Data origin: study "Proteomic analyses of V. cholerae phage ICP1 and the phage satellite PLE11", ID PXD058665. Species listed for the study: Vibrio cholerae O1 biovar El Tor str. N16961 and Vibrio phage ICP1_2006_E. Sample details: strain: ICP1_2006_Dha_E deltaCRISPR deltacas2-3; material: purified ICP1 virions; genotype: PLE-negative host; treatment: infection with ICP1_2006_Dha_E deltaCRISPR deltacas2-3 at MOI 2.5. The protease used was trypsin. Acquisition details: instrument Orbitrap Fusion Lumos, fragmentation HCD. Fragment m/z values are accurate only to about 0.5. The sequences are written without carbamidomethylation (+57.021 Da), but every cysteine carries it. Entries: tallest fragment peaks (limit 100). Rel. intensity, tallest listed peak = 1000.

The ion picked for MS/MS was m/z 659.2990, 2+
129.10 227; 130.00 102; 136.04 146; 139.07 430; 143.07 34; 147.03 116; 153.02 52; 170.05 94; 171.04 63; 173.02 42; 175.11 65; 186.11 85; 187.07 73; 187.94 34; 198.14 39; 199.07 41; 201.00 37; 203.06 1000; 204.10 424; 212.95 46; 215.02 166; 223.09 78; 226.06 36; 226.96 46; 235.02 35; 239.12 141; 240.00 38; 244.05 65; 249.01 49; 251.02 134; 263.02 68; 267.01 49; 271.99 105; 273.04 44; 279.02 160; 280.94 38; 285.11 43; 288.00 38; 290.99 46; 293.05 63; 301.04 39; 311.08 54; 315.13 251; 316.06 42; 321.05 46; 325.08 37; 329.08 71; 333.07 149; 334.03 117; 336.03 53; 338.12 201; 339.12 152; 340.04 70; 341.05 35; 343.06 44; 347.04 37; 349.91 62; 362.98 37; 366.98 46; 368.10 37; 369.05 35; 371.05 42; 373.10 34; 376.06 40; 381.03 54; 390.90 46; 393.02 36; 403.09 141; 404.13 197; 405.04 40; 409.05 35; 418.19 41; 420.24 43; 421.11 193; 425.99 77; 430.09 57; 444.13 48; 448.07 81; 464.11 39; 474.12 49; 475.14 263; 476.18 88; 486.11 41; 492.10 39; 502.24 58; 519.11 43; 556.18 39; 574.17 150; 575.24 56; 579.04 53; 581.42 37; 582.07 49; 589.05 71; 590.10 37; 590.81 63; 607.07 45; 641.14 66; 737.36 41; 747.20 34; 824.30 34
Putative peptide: M[Oxidation]MGGTSYVAAEGK
Conf.: 0.50
Competing matches: MM[Oxidation]GGTSYVAAEGK - 0.45
Positional isomers that this scan does not fully resolve.
From protein: Flagellin D (flaD, P0C6C6)
Annotation for the leading candidate: y(1) +K 147.03 | y(2) +G 204.10 | y(3) +E 333.07 | y(4) +A 404.13 | y(5) +A 475.14 | y(6) +V 574.17 | y(7) +Y 737.36 | y(8) +S 824.30 | b(2) +M[Oxidation]M 279.02 | b(3) +G 336.03 | b(4) +G 393.02 | y(1)-H2O 129.10 | y(2)-H2O 186.11 | y(3)-H2O 315.13 | a(2) 251.02 | imm. Y 136.04 | y(4) isotope 405.04 | y(6) isotope 575.24